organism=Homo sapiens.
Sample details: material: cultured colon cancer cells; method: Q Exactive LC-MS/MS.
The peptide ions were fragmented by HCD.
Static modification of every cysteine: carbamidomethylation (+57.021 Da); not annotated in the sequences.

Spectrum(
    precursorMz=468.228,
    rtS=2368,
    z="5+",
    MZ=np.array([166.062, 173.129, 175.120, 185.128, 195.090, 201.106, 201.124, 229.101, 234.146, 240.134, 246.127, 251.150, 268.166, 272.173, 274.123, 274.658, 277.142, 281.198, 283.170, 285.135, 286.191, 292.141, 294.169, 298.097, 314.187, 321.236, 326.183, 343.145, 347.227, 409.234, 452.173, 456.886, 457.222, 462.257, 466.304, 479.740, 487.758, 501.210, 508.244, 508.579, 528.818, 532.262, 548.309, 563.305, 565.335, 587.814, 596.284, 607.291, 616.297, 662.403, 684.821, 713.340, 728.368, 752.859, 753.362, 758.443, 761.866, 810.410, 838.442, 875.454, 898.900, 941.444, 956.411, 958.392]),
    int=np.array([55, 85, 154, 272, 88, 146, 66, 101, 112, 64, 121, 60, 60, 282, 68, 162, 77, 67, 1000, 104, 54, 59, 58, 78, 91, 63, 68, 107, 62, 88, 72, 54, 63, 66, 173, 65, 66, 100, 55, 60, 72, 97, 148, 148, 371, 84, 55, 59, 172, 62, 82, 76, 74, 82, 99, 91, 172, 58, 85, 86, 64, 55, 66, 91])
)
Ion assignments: y1 = 175.12, y2 = 272.17, y4 = 565.34, y4^2 = 283.17, y7^2 = 479.74, y9^2 = 616.30, y10^2 = 684.82, y10^3 = 456.89, y11^2 = 713.34, y12^2 = 761.87, y12^3 = 508.24, y14^2 = 898.90, b2 = 185.13, y4-NH3 = 548.31, y4-NH3^2 = 274.66, y6-NH3 = 810.41, y7-NH3 = 941.44, y9-H2O^2 = 607.29, y12-H2O^2 = 752.86, GH internal = 195.09, PM-CO internal = 201.11, PM internal = 229.10, CL-CO internal = 246.13, CL internal = 274.12, PGH internal = 292.14, HR internal = 294.17, HC internal = 298.10, PMN internal = 343.15, CPGH internal = 452.17, y10^3 iso1 = 457.22, y12^3 iso1 = 508.58, y12-H2O^2 iso1 = 753.36
Ranking:
1) ALKPMNCPGHCLMFDHRPR, 0.99
Elemental formula: C99H157N33O25S4 | Calculated mass: 2336.0911 Da | Explained intensity: 63% | Backbone bonds with an ion: 10 of 18 | Protein: Threonine--tRNA ligase 1, cytoplasmic (TARS1, P26639) | Position in protein: 407-425 | Residues the ladder does not order: A1-L2, K3-M5, N6-C7, C11-L12, M13-D15, H16-R17